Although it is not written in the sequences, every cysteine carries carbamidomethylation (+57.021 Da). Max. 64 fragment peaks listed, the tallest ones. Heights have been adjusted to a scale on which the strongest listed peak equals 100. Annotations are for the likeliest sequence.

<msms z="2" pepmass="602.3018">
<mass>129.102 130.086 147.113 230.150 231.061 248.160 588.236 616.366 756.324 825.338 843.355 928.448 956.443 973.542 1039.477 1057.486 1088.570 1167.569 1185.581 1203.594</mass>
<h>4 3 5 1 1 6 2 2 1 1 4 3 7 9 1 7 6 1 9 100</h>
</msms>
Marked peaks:
147.113 → y1
248.160 → y2
616.366 → y6
973.542 → y9
1088.570 → y10
231.061 → b2
588.236 → b5
756.324 → b7
843.355 → b8
956.443 → b9
1057.486 → b10
129.102 → y1-18
130.086 → y1-17
230.150 → y2-18
1039.477 → b10-18
928.448 → a9
1203.594 → parent
Best match: DDSNRPASLTK
Probability correct: 0.99
Modifications: none | Precursor mass error: -0.1 ppm | Bonds covered: 7 of 10 | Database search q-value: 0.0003 | Source protein: Bcl-2-associated transcription factor 1 (BCLAF1, Q9NYF8) | Protein positions: 557-567 | Organism: Homo sapiens | Order not fixed by the main ion series: S3-R5, P6-A7

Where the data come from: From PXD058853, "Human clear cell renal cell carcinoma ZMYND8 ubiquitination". Biological source: Homo sapiens. Experimental condition: strain: HEK293T; material: cell lysate immunoprecipitate; genotype: overexpression of tagged ZMYND8, ubiquitin and SPOP. Protease for the digest: trypsin. Spectrometer: LTQ Orbitrap Elite. The peak lists were processed by MaxQuant, which moves fragments of known charge to their 1+ m/z.